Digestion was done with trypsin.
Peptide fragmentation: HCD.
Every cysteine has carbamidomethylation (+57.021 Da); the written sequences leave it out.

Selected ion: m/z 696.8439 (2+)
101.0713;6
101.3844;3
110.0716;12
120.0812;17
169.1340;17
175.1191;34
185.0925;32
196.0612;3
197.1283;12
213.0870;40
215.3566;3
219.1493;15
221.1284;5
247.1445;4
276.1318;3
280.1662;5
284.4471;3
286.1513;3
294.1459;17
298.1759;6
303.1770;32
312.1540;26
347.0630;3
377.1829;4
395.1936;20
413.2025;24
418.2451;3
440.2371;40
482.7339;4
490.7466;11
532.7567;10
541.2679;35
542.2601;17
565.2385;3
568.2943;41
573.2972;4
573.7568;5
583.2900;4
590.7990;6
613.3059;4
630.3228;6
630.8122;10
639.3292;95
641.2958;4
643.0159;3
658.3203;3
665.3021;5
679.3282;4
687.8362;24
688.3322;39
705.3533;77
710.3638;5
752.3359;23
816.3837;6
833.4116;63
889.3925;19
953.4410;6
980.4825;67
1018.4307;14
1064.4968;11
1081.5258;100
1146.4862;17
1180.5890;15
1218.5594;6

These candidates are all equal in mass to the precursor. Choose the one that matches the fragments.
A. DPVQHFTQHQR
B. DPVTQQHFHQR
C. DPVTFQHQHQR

DPVTFQHQHQR, option C. Matched fragment ions of the b and y series: 14 for A, 15 for B and 19 for C.

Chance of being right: 99%
Fragment assignments:
101.0713 immonium Q
110.0716 immonium H
120.0812 immonium F
169.1340 internal PV-CO
175.1191 y1
185.0925 a2
197.1283 internal PV
213.0870 b2
276.1318 internal FQ
280.1662 internal PVT-H2O
286.1513 y2-NH3
294.1459 b3-H2O
298.1759 internal PVT
303.1770 y2
312.1540 b3
377.1829 internal TFQ
395.1936 b4-H2O
413.2025 b4
440.2371 y3
490.7466 y7 2+
532.7567 y8-NH3 2+
541.2679 y8 2+
542.2601 b5-H2O
568.2943 y4
590.7990 y9 2+
630.3228 y10-H2O 2+
630.8122 y10-NH3 2+
639.3292 y10 2+
687.8362 parent-H2O 2+
688.3322 b6
705.3533 y5
710.3638 internal PVTFQH
816.3837 y6-NH3
833.4116 y6
953.4410 b8
980.4825 y7
1064.4968 y8-NH3
1081.5258 y8
1180.5890 y9
1218.5594 b10